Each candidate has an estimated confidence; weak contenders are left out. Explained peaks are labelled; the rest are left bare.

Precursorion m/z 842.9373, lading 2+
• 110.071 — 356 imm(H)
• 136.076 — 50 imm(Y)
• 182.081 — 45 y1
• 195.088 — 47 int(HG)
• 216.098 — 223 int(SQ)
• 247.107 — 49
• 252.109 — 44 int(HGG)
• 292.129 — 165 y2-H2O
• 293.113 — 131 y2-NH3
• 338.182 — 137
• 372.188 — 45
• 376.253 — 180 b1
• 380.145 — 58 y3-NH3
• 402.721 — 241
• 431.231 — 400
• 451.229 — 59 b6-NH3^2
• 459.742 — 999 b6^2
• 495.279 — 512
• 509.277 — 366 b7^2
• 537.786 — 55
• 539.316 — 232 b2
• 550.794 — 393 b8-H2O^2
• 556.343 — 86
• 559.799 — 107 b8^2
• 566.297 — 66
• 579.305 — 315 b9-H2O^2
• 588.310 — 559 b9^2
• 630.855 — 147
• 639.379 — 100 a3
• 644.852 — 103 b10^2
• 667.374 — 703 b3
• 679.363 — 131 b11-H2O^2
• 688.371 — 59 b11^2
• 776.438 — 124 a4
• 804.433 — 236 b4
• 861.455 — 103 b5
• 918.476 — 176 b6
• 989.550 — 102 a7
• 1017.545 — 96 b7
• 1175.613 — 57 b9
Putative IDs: {"[TMTpro]-AYQHGGVTGLSQY": "99%"}
Mass error: +3.5 ppm | Share of listed intensity explained: 78% | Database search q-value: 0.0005 | Source protein: Regulator of nonsense transcripts 1 (UPF1, Q92900) | Observed mass: 1683.860 Da

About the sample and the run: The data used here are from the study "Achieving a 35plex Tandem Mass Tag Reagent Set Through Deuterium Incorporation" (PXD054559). Organism: Homo sapiens. Sample details: material: cells. Proteolysis: trypsin. Fragmentation: HCD.